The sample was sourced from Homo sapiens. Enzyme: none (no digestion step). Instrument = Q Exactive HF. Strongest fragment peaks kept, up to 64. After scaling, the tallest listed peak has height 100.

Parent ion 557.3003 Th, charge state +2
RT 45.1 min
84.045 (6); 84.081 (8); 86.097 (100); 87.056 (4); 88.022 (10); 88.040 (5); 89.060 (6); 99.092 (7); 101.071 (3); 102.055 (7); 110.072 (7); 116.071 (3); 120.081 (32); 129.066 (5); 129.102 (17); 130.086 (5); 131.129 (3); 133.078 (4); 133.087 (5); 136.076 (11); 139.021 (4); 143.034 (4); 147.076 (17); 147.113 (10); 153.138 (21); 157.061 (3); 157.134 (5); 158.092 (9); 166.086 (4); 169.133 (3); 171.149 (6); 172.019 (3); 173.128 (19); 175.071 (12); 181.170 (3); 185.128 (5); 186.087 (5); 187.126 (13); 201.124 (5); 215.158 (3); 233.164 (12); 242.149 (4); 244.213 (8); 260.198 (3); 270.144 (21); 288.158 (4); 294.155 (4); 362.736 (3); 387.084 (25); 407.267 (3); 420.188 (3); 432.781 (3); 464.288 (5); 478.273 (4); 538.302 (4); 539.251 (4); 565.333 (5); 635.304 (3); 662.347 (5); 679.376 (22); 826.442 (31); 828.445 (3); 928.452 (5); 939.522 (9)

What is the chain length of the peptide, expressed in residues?
It contains 10 residues.

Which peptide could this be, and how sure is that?
* SSLFNTGFLK: 0.99

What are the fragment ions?
147.113 (y1) | 260.198 (y2) | 407.267 (y3) | 464.288 (y4) | 565.333 (y5) | 679.376 (y6) | 826.442 (y7) | 939.522 (y8) | 175.071 (b2) | 288.158 (b3) | 129.102 (y1-H2O) | 130.086 (y1-NH3) | 662.347 (y6-NH3) | 157.061 (b2-H2O) | 270.144 (b3-H2O) | 147.076 (a2) | 173.128 (SL-CO internal) | 201.124 (SL internal) | 420.188 (FNTG internal) | 84.081 (imm. K-NH3) | 86.097 (imm. L/I) | 87.056 (imm. N) | 120.081 (imm. F)

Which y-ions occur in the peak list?
y1, y2, y3, y4, y5, y6, y7 and y8.

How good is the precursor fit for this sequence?
-0.5 ppm, based on a calculated m/z of 557.3006.